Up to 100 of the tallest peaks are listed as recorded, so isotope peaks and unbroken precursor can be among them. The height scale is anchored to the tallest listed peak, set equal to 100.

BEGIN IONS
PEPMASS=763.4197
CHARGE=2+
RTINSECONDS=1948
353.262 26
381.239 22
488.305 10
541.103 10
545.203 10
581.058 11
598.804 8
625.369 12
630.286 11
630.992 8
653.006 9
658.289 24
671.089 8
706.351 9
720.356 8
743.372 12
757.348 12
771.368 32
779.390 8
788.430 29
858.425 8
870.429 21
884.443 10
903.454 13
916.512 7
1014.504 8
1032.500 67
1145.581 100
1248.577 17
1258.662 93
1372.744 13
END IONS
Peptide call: GPILLEDYHLVEK
Confidence in the match: 99%
Modified residues: none; Chemical formula: C71H112N16O21; Calculated monoisotopic mass: 1524.8188 Da; Precursor mass error: +4.0 ppm; Bond coverage: 7 of 12; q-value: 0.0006; Observed mass: 1524.825 Da; Residues the ladder does not order: G1-I3, L10-K13
Assignments: 488.305 y4; 625.369 y5; 788.430 y6; 903.454 y7; 1032.500 y8; 1145.581 y9; 1258.662 y10

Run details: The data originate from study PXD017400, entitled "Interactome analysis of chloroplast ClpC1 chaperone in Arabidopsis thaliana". The sample analysed here came from Arabidopsis thaliana. Sample conditions: material: rosette leaf, StrepTactin affinity eluate. The proteins had been digested by trypsin. The mass spectrometer was Q Exactive.